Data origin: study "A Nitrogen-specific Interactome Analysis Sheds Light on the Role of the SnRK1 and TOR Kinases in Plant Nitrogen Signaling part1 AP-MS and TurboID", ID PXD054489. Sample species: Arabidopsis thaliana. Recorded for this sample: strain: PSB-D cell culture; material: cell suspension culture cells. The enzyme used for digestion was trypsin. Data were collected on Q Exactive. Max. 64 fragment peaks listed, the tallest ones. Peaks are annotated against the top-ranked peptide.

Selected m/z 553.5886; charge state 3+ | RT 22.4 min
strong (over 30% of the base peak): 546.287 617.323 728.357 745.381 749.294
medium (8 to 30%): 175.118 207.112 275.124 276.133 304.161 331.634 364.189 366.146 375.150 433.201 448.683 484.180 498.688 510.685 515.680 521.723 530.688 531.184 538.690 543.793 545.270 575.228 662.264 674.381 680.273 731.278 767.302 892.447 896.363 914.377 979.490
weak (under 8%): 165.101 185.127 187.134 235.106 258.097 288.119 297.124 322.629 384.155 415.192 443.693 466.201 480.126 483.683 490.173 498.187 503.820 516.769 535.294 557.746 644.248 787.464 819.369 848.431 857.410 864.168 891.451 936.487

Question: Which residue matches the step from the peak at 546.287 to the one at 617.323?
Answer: The distance between the peaks is 71.036, which fits the residue mass of alanine (A), 71.037.

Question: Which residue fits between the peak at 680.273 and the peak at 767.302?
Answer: Measured gap 87.029 versus residue mass 87.032: a match to serine (S).

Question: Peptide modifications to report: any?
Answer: None to report.

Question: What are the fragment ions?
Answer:
175.118 y1 +R
304.161 y2 +E
433.201 y3 +E
546.287 y4 +L
617.323 y5 +A
745.381 y6 +Q
892.447 y7 +F
979.490 y8 +S
275.124 b2 +HH
297.124 b6 2+
680.273 b7 +S
767.302 b8 +S
384.155 b8 2+
914.377 b9 +F
521.723 b10 2+ +Q
415.192 y3-H2O
728.357 y6-NH3
364.189 y6-H2O 2+
575.228 b6-H2O
288.119 b6-H2O 2+
662.264 b7-H2O
331.634 b7-H2O 2+
749.294 b8-H2O
375.150 b8-H2O 2+
896.363 b9-H2O
448.683 b9-H2O 2+
185.127 AL internal
207.112 SF-CO internal
235.106 SF internal
276.133 FQ internal

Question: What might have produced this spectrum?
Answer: HHSGSSSSFQALEER
Estimated confidence: firm, 99%

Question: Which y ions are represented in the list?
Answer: y1, y2, y3, y4, y5, y6, y7 and y8.